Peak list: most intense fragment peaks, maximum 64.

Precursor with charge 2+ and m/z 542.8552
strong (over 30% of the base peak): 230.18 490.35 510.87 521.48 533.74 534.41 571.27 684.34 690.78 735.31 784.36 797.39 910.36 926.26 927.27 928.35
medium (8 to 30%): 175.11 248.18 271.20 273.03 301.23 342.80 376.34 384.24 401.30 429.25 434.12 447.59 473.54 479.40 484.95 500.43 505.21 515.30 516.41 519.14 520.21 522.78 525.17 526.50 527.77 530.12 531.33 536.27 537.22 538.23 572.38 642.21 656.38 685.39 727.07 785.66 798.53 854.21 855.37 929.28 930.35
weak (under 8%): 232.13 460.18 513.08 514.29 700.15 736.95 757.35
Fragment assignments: 175.11 (y1 +R), 656.38 (y6), 784.36 (y8 +GA), 301.23 (b1 +[+229.1629]-A), 429.25 (b3 +GA), 571.27 (b5 +AA), 684.34 (b6 +I), 797.39 (b7 +L), 910.36 (b8 +I), 273.03 (a1), 401.30 (y3 or a3), 533.74 (parent-H2O²⁺), 572.38 (b5 M+1), 685.39 (b6 M+1), 798.53 (b7 M+1)
Top hit: [+229.1629]-AGAAAILIR [99%]
Modified residues: a TMT 6/10/11-plex tag on the N-terminus; Precursor error: -0.8 ppm; Measured neutral mass: 1083.696 Da

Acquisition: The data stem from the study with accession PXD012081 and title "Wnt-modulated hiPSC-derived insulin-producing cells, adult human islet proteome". Organism(s): Homo sapiens. Recorded for this sample: run type: fraction series; material: hiPSC-derived pancreatic endocrine cells and adult pancreatic islets (mixed in TMT pool); extract: basic pH reversed-phase peptide fraction. Protein cleavage by trypsin. The peptide ions were fragmented by CID; the mass spectrometer was Orbitrap Fusion. The fragment scans are low resolution (about ±0.5 m/z).